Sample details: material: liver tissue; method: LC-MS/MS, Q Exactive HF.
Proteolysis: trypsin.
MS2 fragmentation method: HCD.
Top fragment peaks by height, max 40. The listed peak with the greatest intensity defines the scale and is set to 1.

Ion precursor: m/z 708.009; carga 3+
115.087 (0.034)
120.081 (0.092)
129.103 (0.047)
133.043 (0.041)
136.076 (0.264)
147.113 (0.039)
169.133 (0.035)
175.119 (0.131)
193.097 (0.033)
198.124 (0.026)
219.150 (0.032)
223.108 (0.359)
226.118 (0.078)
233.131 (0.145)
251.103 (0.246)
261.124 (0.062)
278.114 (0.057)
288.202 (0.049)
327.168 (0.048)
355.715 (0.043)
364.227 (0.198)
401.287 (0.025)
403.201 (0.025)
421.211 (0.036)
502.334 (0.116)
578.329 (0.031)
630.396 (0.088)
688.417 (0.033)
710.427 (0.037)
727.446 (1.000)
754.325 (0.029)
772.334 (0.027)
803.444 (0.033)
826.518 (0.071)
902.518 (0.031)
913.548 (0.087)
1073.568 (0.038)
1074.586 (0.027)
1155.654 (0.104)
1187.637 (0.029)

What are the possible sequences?
SYIGMGYYNC[+57.0215]SVPQTILR, very high, 99%

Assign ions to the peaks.
| m/z | ion |
|---|---|
| 133.043 | imm. C(cam) |
| 136.076 | imm. Y |
| 175.119 | y1 |
| 198.124 | int PQ-CO |
| 223.108 | a2 |
| 226.118 | int PQ |
| 251.103 | b2 |
| 278.114 | int YN |
| 288.202 | y2 |
| 327.168 | int PQT |
| 355.715 | y6-NH3^2+ |
| 364.227 | y6^2+ |
| 401.287 | y3 |
| 403.201 | b4-H2O |
| 421.211 | b4 |
| 502.334 | y4 |
| 630.396 | y5 |
| 710.427 | y6-NH3 |
| 727.446 | y6 |
| 754.325 | b7-H2O |
| 772.334 | b7 |
| 826.518 | y7 |
| 913.548 | y8 |
| 1073.568 | y9 |